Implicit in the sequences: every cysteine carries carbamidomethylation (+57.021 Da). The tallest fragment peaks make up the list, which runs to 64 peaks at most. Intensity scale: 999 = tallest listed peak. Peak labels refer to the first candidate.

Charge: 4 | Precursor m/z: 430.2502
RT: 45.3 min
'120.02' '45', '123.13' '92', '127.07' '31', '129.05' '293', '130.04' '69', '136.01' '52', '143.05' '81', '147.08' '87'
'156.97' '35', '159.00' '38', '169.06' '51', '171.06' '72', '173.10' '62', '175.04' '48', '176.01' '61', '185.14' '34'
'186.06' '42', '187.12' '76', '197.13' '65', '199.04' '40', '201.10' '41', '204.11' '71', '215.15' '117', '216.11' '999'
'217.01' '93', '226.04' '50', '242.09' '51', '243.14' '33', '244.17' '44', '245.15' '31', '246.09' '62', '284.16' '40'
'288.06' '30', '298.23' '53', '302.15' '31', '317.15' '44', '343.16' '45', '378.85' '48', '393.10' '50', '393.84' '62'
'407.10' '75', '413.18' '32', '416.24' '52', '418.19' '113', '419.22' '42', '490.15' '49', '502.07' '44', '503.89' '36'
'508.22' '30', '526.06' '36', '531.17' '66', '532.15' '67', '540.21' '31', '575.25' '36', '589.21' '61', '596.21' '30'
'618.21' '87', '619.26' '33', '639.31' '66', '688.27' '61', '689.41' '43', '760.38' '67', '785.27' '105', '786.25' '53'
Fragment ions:
y1-H2O: 129.05
immonium Y: 136.01
y1: 147.08
a2: 171.06
b2: 199.04
y2: 246.09
y4: 490.15
y5: 589.21
y6: 688.27
y7: 785.27
y7 iso1: 786.25
Proposed peptide: VVDKYSLKPVVDEVK
Match probability: 99%
Modifications: none
Share of listed intensity explained: 20%
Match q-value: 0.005
Source protein: Phosphoglycerate kinase (A0A913XBW2)
Position in protein: 70-84
Organism: Exaiptasia diaphana
Precursor neutral mass: 1716.972 Da

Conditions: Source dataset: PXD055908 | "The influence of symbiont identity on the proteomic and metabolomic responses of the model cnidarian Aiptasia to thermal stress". The sample is from Exaiptasia diaphana. Experimental condition: material: host tissue fraction (symbionts removed). The protease used was trypsin. Setup: Orbitrap Fusion Lumos, HCD. Expect fragment mass errors of up to 0.5 m/z.